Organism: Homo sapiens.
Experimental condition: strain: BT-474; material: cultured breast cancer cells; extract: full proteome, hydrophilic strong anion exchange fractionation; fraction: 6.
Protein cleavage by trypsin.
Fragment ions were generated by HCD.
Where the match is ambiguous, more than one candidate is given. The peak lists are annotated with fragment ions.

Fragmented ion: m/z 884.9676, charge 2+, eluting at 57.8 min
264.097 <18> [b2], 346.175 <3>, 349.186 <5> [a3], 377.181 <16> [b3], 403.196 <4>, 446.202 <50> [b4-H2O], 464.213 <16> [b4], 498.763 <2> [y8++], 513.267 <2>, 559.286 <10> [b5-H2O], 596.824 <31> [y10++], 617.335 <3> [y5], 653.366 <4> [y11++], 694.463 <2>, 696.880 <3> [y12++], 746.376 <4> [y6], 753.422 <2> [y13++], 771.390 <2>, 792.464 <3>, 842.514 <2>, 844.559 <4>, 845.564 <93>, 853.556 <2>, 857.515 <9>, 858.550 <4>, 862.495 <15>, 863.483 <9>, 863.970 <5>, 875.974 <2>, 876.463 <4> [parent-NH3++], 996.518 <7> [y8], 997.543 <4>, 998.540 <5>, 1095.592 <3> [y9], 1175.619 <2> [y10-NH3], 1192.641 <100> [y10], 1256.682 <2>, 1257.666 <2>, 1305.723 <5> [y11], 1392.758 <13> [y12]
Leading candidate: [Carbamyl]-GYISIPVIHEQNVTR, probability 99%
Modifications: carbamylation on the N-terminus; Formula: C78H125N23O24; Observed mass: 1767.921 Da; Order not shown by the fragments: G1-Y2, I8-H9, Q11-R15